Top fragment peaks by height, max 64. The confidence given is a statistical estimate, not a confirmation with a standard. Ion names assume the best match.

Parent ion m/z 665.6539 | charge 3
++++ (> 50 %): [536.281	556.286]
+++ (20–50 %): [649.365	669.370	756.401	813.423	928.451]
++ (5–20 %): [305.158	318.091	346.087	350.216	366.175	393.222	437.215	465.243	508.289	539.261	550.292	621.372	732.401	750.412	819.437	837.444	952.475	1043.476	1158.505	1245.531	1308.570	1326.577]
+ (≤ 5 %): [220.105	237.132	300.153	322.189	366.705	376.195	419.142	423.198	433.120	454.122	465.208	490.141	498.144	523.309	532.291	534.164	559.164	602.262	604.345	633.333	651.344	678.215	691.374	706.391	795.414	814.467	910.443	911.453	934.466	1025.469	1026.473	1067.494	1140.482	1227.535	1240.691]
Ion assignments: y(2)+ 322.189, y(3)+ 393.222, y(4)+ 556.286, y(5)+ 669.370, y(6)+ 756.401, y(7)+ 813.423, y(8)+ 928.451, y(9)+ 1043.476, y(10)+ 1158.505, y(11)+ 1245.531, b(2)+ 237.132, b(3)+ 350.216, b(4)+ 465.243, b(5)+ 536.281, b(6)+ 649.365, b(7)+ 750.412, b(8)+ 837.444, b(9)+ 952.475, b(10)+ 1067.494, b(13)+ 1326.577, y(2)-NH3+ 305.158, y(3)-NH3+ 376.195, y(4)-NH3+ 539.261, y(7)-H2O+ 795.414, y(8)-H2O+ 910.443, y(9)-H2O+ 1025.469, y(10)-H2O+ 1140.482, b(7)-H2O+ 732.401, b(7)-H2O++ 366.705, b(8)-H2O+ 819.437, b(9)-H2O+ 934.466, b(13)-H2O+ 1308.570, a(5)+ 508.289, a(6)+ 621.372, internal LDA 300.153, internal SDD 318.091, internal DDD 346.087, internal HLD 366.175, internal TSDD 419.142, internal SDDD 433.120, internal HLDA 437.215, y(8)-H2O+ M+1 911.453
Potential peptides:
- VHLDAITSDDDGSIYAFR 0.99
Modified residues: none; Elemental formula: C87H131N23O31; Calculated monoisotopic mass: 1993.9381 Da; Error: +0.9 ppm; Bond coverage: 15 of 17; Precursor neutral mass: 1993.940 Da; Order not shown by the fragments: V1-H2, F17-R18

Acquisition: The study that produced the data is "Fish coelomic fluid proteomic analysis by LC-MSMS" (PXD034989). Digested with trypsin. The measurements were made on timsTOF Pro.